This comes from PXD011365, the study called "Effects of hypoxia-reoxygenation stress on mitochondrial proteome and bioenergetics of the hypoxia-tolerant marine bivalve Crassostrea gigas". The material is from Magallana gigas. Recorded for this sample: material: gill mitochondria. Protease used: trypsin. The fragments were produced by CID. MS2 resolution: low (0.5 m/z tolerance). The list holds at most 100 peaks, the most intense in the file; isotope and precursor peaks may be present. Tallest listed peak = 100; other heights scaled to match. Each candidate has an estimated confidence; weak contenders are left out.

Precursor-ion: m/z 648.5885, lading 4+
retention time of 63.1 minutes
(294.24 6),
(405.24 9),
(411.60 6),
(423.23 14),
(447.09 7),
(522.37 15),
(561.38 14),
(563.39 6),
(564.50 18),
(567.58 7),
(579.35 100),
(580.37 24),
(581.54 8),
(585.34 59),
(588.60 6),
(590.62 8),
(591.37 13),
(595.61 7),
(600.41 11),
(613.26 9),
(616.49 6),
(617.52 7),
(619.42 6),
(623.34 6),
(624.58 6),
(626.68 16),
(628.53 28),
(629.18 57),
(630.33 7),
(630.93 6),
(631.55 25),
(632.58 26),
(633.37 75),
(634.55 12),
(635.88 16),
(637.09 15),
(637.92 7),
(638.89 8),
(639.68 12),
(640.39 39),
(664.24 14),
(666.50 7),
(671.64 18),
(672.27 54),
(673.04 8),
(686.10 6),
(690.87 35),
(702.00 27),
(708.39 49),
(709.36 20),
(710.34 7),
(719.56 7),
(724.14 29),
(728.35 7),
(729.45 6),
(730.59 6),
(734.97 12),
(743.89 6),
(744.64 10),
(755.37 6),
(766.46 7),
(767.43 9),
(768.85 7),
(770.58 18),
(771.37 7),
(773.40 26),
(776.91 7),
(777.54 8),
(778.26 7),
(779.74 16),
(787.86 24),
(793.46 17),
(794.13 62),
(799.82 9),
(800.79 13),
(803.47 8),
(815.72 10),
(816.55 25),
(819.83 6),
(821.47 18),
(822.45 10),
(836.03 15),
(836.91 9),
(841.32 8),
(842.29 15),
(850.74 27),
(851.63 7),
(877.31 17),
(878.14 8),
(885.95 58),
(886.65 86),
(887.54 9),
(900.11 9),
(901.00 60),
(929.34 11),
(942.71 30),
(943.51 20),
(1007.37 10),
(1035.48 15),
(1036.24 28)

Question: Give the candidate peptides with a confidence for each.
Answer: NVPELKFEDKAVEVTALEGVEM[Oxidation]K [secure, 99%]

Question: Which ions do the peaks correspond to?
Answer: 423.23 -> y(3)+; 522.37 -> y(4)+; 579.35 -> y(5)+; 580.37 -> y(5)+ isotope; 686.10 -> b(12)++; 690.87 -> b(19)+++; 708.39 -> y(6)+; 709.36 -> y(6)+ isotope; 803.47 -> y(7)-H2O+; 821.47 -> y(7)+; 822.45 -> y(7)+ isotope; 850.74 -> b(15)++; 885.95 -> b(16)++; 942.71 -> b(17)++; 1007.37 -> b(18)++; 1035.48 -> b(19)++